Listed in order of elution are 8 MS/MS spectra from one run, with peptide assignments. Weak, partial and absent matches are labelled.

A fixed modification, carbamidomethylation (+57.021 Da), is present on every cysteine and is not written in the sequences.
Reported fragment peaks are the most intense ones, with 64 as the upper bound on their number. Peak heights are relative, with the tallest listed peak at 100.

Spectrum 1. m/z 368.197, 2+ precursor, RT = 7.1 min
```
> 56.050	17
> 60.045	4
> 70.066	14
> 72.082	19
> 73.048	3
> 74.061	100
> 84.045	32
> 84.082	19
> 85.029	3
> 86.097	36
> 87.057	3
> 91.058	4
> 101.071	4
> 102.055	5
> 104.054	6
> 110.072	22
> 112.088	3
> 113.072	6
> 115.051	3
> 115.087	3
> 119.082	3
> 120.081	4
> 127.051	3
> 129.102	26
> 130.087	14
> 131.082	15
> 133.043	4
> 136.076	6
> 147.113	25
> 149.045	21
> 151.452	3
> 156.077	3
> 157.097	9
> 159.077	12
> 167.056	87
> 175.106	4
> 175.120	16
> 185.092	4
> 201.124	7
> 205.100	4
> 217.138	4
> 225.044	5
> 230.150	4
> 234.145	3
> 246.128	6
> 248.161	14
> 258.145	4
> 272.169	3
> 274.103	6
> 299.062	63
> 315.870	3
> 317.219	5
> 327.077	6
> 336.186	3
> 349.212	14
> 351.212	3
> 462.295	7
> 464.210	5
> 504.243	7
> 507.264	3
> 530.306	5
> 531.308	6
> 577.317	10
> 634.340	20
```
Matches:
1. TGDITTK [near certain]
Calculated mass: 734.3810 Da
Intensity explained: 41%
Order not shown by the fragments: none
Assignments:
```
> 56.050	17 n/a
> 60.045	4 n/a
> 70.066	14 n/a
> 72.082	19 n/a
> 73.048	3 n/a
> 74.061	100 a1
> 84.045	32 n/a
> 84.082	19 immonium K-NH3
> 85.029	3 n/a
> 86.097	36 immonium L/I
> 87.057	3 n/a
> 91.058	4 n/a
> 101.071	4 n/a
> 102.055	5 n/a
> 104.054	6 n/a
> 110.072	22 n/a
> 112.088	3 n/a
> 113.072	6 n/a
> 115.051	3 n/a
> 115.087	3 n/a
> 119.082	3 n/a
> 120.081	4 n/a
> 127.051	3 n/a
> 129.102	26 y1-H2O
> 130.087	14 y1-NH3
> 131.082	15 a2
> 133.043	4 n/a
> 136.076	6 n/a
> 147.113	25 y1
> 149.045	21 n/a
> 151.452	3 n/a
> 156.077	3 n/a
> 157.097	9 n/a
> 159.077	12 b2
> 167.056	87 n/a
> 175.106	4 n/a
> 175.120	16 n/a
> 185.092	4 n/a
> 201.124	7 n/a
> 205.100	4 n/a
> 217.138	4 n/a
> 225.044	5 n/a
> 230.150	4 y2-H2O
> 234.145	3 n/a
> 246.128	6 n/a
> 248.161	14 y2
> 258.145	4 n/a
> 272.169	3 n/a
> 274.103	6 b3
> 299.062	63 n/a
> 315.870	3 n/a
> 317.219	5 n/a
> 327.077	6 n/a
> 336.186	3 n/a
> 349.212	14 y3
> 351.212	3 n/a
> 462.295	7 y4
> 464.210	5 n/a
> 504.243	7 n/a
> 507.264	3 n/a
> 530.306	5 n/a
> 531.308	6 n/a
> 577.317	10 y5
> 634.340	20 y6
```

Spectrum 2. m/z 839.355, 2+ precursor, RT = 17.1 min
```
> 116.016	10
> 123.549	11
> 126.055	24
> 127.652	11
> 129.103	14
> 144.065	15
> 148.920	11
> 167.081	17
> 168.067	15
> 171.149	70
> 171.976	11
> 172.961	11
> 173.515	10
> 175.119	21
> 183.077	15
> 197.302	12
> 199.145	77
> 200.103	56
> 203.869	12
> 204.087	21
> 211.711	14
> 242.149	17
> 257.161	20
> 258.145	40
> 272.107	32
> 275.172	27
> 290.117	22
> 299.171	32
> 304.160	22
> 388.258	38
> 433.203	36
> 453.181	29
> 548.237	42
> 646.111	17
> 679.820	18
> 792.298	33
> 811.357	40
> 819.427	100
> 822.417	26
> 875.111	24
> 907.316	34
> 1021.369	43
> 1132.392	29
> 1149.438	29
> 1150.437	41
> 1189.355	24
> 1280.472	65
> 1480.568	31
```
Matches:
1. VVAQMQNDEDDEER [near certain]
Calculated mass: 1676.6948 Da
Intensity explained: 42%
Order not shown by the fragments: A3-Q4, E9-D10
Assignments:
```
> 116.016	10 n/a
> 123.549	11 n/a
> 126.055	24 n/a
> 127.652	11 n/a
> 129.103	14 n/a
> 144.065	15 n/a
> 148.920	11 n/a
> 167.081	17 n/a
> 168.067	15 n/a
> 171.149	70 a2
> 171.976	11 n/a
> 172.961	11 n/a
> 173.515	10 n/a
> 175.119	21 y1
> 183.077	15 n/a
> 197.302	12 n/a
> 199.145	77 b2
> 200.103	56 n/a
> 203.869	12 n/a
> 204.087	21 n/a
> 211.711	14 n/a
> 242.149	17 n/a
> 257.161	20 n/a
> 258.145	40 n/a
> 272.107	32 n/a
> 275.172	27 n/a
> 290.117	22 n/a
> 299.171	32 internal-VAQ
> 304.160	22 y2
> 388.258	38 n/a
> 433.203	36 y3
> 453.181	29 n/a
> 548.237	42 y4
> 646.111	17 n/a
> 679.820	18 n/a
> 792.298	33 y6
> 811.357	40 n/a
> 819.427	100 n/a
> 822.417	26 n/a
> 875.111	24 n/a
> 907.316	34 y7
> 1021.369	43 y8
> 1132.392	29 y9-NH3
> 1149.438	29 y9
> 1150.437	41 y9 isotope
> 1189.355	24 n/a
> 1280.472	65 y10
> 1480.568	31 n/a
```

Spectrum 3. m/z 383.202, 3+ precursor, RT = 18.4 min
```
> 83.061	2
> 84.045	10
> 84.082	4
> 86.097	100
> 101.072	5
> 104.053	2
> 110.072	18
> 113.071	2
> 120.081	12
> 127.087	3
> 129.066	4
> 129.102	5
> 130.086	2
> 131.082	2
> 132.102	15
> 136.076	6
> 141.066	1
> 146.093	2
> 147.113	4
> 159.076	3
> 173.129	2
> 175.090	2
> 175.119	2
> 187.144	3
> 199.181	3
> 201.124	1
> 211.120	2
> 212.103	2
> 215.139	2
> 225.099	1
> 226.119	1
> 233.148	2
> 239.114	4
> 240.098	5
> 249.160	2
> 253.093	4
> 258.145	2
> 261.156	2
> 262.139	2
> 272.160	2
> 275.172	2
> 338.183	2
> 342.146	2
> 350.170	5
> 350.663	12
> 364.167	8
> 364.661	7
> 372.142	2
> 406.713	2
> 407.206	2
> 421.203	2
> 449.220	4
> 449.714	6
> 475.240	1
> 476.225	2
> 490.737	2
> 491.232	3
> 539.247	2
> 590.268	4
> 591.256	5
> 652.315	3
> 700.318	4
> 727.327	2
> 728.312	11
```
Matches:
1. QQVHDHLGTL [toss-up]
Assignments:
```
> 83.061	2 n/a
> 84.045	10 immonium Q-NH3
> 84.082	4 n/a
> 86.097	100 immonium L/I
> 101.072	5 a1
> 104.053	2 n/a
> 110.072	18 immonium H
> 113.071	2 n/a
> 120.081	12 n/a
> 127.087	3 n/a
> 129.066	4 n/a
> 129.102	5 n/a
> 130.086	2 n/a
> 131.082	2 internal-GT-CO
> 132.102	15 y1
> 136.076	6 n/a
> 141.066	1 internal-GT-H2O
> 146.093	2 n/a
> 147.113	4 n/a
> 159.076	3 internal-GT
> 173.129	2 n/a
> 175.090	2 n/a
> 175.119	2 n/a
> 187.144	3 n/a
> 199.181	3 n/a
> 201.124	1 n/a
> 211.120	2 n/a
> 212.103	2 n/a
> 215.139	2 y2-H2O
> 225.099	1 internal-HD-CO
> 226.119	1 n/a
> 233.148	2 y2
> 239.114	4 b2-H2O
> 240.098	5 b2-NH3
> 249.160	2 n/a
> 253.093	4 internal-HD
> 258.145	2 n/a
> 261.156	2 n/a
> 262.139	2 n/a
> 272.160	2 y3-H2O
> 275.172	2 n/a
> 338.183	2 b3-H2O
> 342.146	2 n/a
> 350.170	5 n/a
> 350.663	12 n/a
> 364.167	8 b6-H2O 2+
> 364.661	7 b6-NH3 2+
> 372.142	2 n/a
> 406.713	2 n/a
> 407.206	2 n/a
> 421.203	2 b7-NH3 2+
> 449.220	4 b8-H2O 2+
> 449.714	6 b8-NH3 2+
> 475.240	1 b4-H2O
> 476.225	2 b4-NH3
> 490.737	2 n/a
> 491.232	3 n/a
> 539.247	2 n/a
> 590.268	4 b5-H2O
> 591.256	5 b5-NH3
> 652.315	3 n/a
> 700.318	4 n/a
> 727.327	2 b6-H2O
> 728.312	11 b6-NH3
```

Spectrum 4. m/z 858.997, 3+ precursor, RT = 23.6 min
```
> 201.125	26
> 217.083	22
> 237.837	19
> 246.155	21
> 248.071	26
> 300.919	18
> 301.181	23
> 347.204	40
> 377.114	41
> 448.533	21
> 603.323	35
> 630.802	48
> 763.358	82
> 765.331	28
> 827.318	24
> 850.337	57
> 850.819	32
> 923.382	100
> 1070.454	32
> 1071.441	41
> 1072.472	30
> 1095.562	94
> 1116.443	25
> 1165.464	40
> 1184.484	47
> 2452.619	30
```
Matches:
1. CSEVATHDEDSCNFCCQQTAR [very likely]
Calculated mass: 2573.9628 Da
Intensity explained: 44%
Order not shown by the fragments: C1-S2, V4-C12, A20-R21
Assignments:
```
> 201.125	26 n/a
> 217.083	22 internal-SE
> 237.837	19 n/a
> 246.155	21 y2
> 248.071	26 b2
> 300.919	18 n/a
> 301.181	23 n/a
> 347.204	40 y3
> 377.114	41 b3
> 448.533	21 n/a
> 603.323	35 y5
> 630.802	48 n/a
> 763.358	82 y6
> 765.331	28 n/a
> 827.318	24 n/a
> 850.337	57 n/a
> 850.819	32 n/a
> 923.382	100 y7
> 1070.454	32 y8
> 1071.441	41 n/a
> 1072.472	30 n/a
> 1095.562	94 n/a
> 1116.443	25 n/a
> 1165.464	40 n/a
> 1184.484	47 y9
> 2452.619	30 n/a
```

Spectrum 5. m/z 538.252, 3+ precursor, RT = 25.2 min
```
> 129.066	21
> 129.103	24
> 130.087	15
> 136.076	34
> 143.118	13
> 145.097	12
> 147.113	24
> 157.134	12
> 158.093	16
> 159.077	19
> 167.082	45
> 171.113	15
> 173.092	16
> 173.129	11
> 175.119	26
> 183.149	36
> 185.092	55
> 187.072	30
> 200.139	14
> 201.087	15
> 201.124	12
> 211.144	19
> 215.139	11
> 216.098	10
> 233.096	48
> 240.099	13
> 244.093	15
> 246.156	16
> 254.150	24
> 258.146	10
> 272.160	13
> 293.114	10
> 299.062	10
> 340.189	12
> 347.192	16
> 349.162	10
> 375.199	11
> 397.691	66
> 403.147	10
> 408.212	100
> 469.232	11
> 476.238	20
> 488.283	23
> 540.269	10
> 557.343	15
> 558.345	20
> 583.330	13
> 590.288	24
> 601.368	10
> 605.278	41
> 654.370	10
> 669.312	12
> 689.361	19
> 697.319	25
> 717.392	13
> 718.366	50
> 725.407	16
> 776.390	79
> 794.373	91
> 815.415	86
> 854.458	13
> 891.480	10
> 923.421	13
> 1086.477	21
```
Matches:
1. GQEHEMDGQLIEAR [very likely]
Calculated mass: 1611.7311 Da
Intensity explained: 7%
Order not shown by the fragments: G1-Q9
Assignments:
```
> 129.066	21 n/a
> 129.103	24 n/a
> 130.087	15 n/a
> 136.076	34 n/a
> 143.118	13 n/a
> 145.097	12 n/a
> 147.113	24 n/a
> 157.134	12 n/a
> 158.093	16 a2
> 159.077	19 n/a
> 167.082	45 n/a
> 171.113	15 n/a
> 173.092	16 n/a
> 173.129	11 n/a
> 175.119	26 y1
> 183.149	36 n/a
> 185.092	55 n/a
> 187.072	30 n/a
> 200.139	14 n/a
> 201.087	15 n/a
> 201.124	12 n/a
> 211.144	19 n/a
> 215.139	11 n/a
> 216.098	10 n/a
> 233.096	48 n/a
> 240.099	13 n/a
> 244.093	15 n/a
> 246.156	16 y2
> 254.150	24 n/a
> 258.146	10 n/a
> 272.160	13 n/a
> 293.114	10 n/a
> 299.062	10 n/a
> 340.189	12 n/a
> 347.192	16 n/a
> 349.162	10 n/a
> 375.199	11 y3
> 397.691	66 n/a
> 403.147	10 n/a
> 408.212	100 n/a
> 469.232	11 n/a
> 476.238	20 n/a
> 488.283	23 y4
> 540.269	10 n/a
> 557.343	15 n/a
> 558.345	20 n/a
> 583.330	13 n/a
> 590.288	24 n/a
> 601.368	10 y5
> 605.278	41 n/a
> 654.370	10 n/a
> 669.312	12 n/a
> 689.361	19 n/a
> 697.319	25 n/a
> 717.392	13 n/a
> 718.366	50 n/a
> 725.407	16 n/a
> 776.390	79 n/a
> 794.373	91 n/a
> 815.415	86 n/a
> 854.458	13 n/a
> 891.480	10 n/a
> 923.421	13 n/a
> 1086.477	21 n/a
```
Further peaks fit a co-eluting peptide: ATVAAIYEPPQHCR/3 at m/z 538.27, with b2 173.092, b3 272.160, y5 697.319, y6 794.373, y7 923.421, y8 1086.477

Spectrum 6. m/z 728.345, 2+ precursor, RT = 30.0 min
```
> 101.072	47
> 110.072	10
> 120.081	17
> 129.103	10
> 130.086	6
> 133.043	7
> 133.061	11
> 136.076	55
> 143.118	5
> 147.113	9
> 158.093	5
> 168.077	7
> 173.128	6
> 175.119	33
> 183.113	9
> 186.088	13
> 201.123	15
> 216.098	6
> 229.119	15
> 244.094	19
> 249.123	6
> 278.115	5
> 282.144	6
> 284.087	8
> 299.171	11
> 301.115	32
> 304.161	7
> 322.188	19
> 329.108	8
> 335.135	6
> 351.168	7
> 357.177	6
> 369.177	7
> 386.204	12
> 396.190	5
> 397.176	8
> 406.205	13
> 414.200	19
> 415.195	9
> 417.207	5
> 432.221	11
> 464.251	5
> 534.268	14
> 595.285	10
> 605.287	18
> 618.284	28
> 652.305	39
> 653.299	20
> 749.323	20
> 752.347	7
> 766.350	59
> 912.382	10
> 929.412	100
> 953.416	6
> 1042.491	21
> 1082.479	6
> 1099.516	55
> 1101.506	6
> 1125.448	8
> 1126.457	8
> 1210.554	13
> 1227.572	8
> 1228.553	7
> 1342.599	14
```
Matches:
1. IDQGLYNGYQER [near certain]
Calculated mass: 1454.6790 Da
Intensity explained: 72%
Order not shown by the fragments: none
Assignments:
```
> 101.072	47 immonium Q
> 110.072	10 n/a
> 120.081	17 n/a
> 129.103	10 n/a
> 130.086	6 n/a
> 133.043	7 n/a
> 133.061	11 n/a
> 136.076	55 immonium Y
> 143.118	5 n/a
> 147.113	9 n/a
> 158.093	5 y1-NH3
> 168.077	7 n/a
> 173.128	6 n/a
> 175.119	33 y1
> 183.113	9 n/a
> 186.088	13 internal-QG
> 201.123	15 a2
> 216.098	6 internal-DQ-CO
> 229.119	15 b2
> 244.094	19 internal-DQ
> 249.123	6 n/a
> 278.115	5 internal-YN
> 282.144	6 n/a
> 284.087	8 n/a
> 299.171	11 internal-QGL
> 301.115	32 internal-DQG
> 304.161	7 y2
> 322.188	19 n/a
> 329.108	8 n/a
> 335.135	6 internal-YNG
> 351.168	7 n/a
> 357.177	6 b3
> 369.177	7 n/a
> 386.204	12 a4
> 396.190	5 b4-H2O
> 397.176	8 b4-NH3
> 406.205	13 n/a
> 414.200	19 b4
> 415.195	9 y3-NH3
> 417.207	5 n/a
> 432.221	11 y3
> 464.251	5 n/a
> 534.268	14 n/a
> 595.285	10 y4
> 605.287	18 y10-H2O 2+
> 618.284	28 n/a
> 652.305	39 y5
> 653.299	20 n/a
> 749.323	20 y6-NH3
> 752.347	7 n/a
> 766.350	59 y6
> 912.382	10 y7-NH3
> 929.412	100 y7
> 953.416	6 n/a
> 1042.491	21 y8
> 1082.479	6 y9-NH3
> 1099.516	55 y9
> 1101.506	6 n/a
> 1125.448	8 n/a
> 1126.457	8 n/a
> 1210.554	13 y10-NH3
> 1227.572	8 y10
> 1228.553	7 n/a
> 1342.599	14 y11
```

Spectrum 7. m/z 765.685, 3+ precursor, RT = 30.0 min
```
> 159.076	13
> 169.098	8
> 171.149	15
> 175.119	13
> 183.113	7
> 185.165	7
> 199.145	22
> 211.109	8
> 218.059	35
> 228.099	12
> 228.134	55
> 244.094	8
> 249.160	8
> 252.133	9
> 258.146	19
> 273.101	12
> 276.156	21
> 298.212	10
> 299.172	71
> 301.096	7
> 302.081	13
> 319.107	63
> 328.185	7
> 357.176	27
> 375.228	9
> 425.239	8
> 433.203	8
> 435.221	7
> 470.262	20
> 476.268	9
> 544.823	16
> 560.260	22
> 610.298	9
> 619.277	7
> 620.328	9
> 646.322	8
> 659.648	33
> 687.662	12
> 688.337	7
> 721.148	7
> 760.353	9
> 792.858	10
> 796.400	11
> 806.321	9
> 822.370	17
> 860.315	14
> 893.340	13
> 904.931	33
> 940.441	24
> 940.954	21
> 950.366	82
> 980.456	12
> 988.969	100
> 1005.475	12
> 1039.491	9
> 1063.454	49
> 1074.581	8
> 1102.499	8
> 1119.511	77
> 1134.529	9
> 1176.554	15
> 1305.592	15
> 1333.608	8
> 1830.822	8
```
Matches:
1. CGTPAGCAMVRPSGCIGSTVEK [very likely]
Calculated mass: 2294.0276 Da
Intensity explained: 33%
Order not shown by the fragments: C1-G2, G6-C7, A8-R11, P12-I16, G17-S18, E21-K22
Assignments:
```
> 159.076	13 n/a
> 169.098	8 n/a
> 171.149	15 n/a
> 175.119	13 n/a
> 183.113	7 n/a
> 185.165	7 n/a
> 199.145	22 n/a
> 211.109	8 n/a
> 218.059	35 b2
> 228.099	12 n/a
> 228.134	55 n/a
> 244.094	8 n/a
> 249.160	8 n/a
> 252.133	9 n/a
> 258.146	19 y2-H2O
> 273.101	12 n/a
> 276.156	21 y2
> 298.212	10 n/a
> 299.172	71 n/a
> 301.096	7 b3-H2O
> 302.081	13 n/a
> 319.107	63 b3
> 328.185	7 n/a
> 357.176	27 n/a
> 375.228	9 y3
> 425.239	8 n/a
> 433.203	8 n/a
> 435.221	7 n/a
> 470.262	20 n/a
> 476.268	9 y4
> 544.823	16 n/a
> 560.260	22 n/a
> 610.298	9 n/a
> 619.277	7 n/a
> 620.328	9 y6
> 646.322	8 n/a
> 659.648	33 y19 3+
> 687.662	12 n/a
> 688.337	7 n/a
> 721.148	7 n/a
> 760.353	9 n/a
> 792.858	10 n/a
> 796.400	11 y15 2+
> 806.321	9 n/a
> 822.370	17 n/a
> 860.315	14 n/a
> 893.340	13 n/a
> 904.931	33 y17 2+
> 940.441	24 y18 2+
> 940.954	21 n/a
> 950.366	82 n/a
> 980.456	12 y19-NH3 2+
> 988.969	100 y19 2+
> 1005.475	12 n/a
> 1039.491	9 y20 2+
> 1063.454	49 n/a
> 1074.581	8 n/a
> 1102.499	8 n/a
> 1119.511	77 n/a
> 1134.529	9 y11
> 1176.554	15 n/a
> 1305.592	15 n/a
> 1333.608	8 n/a
> 1830.822	8 n/a
```

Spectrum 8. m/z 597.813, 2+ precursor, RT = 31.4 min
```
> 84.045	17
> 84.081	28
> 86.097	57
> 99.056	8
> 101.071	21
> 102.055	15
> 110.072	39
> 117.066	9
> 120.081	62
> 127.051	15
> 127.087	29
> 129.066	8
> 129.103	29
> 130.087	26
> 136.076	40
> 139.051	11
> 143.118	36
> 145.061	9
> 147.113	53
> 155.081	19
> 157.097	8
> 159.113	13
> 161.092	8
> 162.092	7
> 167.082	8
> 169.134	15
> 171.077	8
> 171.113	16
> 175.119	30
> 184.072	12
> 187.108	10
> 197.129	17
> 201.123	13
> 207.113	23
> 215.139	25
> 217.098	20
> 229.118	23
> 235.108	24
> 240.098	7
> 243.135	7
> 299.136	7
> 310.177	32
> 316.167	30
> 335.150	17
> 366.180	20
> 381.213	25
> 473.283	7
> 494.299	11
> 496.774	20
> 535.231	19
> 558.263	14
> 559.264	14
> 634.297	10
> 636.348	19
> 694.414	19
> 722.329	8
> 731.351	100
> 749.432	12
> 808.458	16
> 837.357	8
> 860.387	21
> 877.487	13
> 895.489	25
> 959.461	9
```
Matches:
1. GSGPSNSLLAYK with an M+1 precursor [very likely]
2. TSEQLYNAIR [long shot]
More than one peptide fits the precursor and some of the fragments.
Calculated mass: 1192.6088 Da
Intensity explained: 34%
Order not shown by the fragments: G1-S2, S7-L8
Assignments, taking the likeliest candidate:
```
> 84.045	17 n/a
> 84.081	28 immonium K-NH3
> 86.097	57 immonium L/I
> 99.056	8 n/a
> 101.071	21 n/a
> 102.055	15 n/a
> 110.072	39 n/a
> 117.066	9 a2
> 120.081	62 n/a
> 127.051	15 b2-H2O
> 127.087	29 n/a
> 129.066	8 n/a
> 129.103	29 y1-H2O
> 130.087	26 y1-NH3
> 136.076	40 immonium Y
> 139.051	11 n/a
> 143.118	36 n/a
> 145.061	9 b2
> 147.113	53 y1
> 155.081	19 n/a
> 157.097	8 n/a
> 159.113	13 n/a
> 161.092	8 n/a
> 162.092	7 n/a
> 167.082	8 n/a
> 169.134	15 n/a
> 171.077	8 n/a
> 171.113	16 n/a
> 175.119	30 n/a
> 184.072	12 b3-H2O
> 187.108	10 n/a
> 197.129	17 n/a
> 201.123	13 n/a
> 207.113	23 n/a
> 215.139	25 n/a
> 217.098	20 n/a
> 229.118	23 n/a
> 235.108	24 n/a
> 240.098	7 n/a
> 243.135	7 n/a
> 299.136	7 b4
> 310.177	32 y2
> 316.167	30 n/a
> 335.150	17 n/a
> 366.180	20 n/a
> 381.213	25 y3
> 473.283	7 n/a
> 494.299	11 y4
> 496.774	20 y9 2+
> 535.231	19 n/a
> 558.263	14 n/a
> 559.264	14 n/a
> 634.297	10 n/a
> 636.348	19 n/a
> 694.414	19 y6
> 722.329	8 n/a
> 731.351	100 n/a
> 749.432	12 n/a
> 808.458	16 y7
> 837.357	8 n/a
> 860.387	21 n/a
> 877.487	13 y8-H2O
> 895.489	25 y8
> 959.461	9 n/a
```

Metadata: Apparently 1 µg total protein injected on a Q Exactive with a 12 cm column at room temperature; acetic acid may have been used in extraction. Peptides were produced with trypsin as the protease. The peptide ions were fragmented by HCD.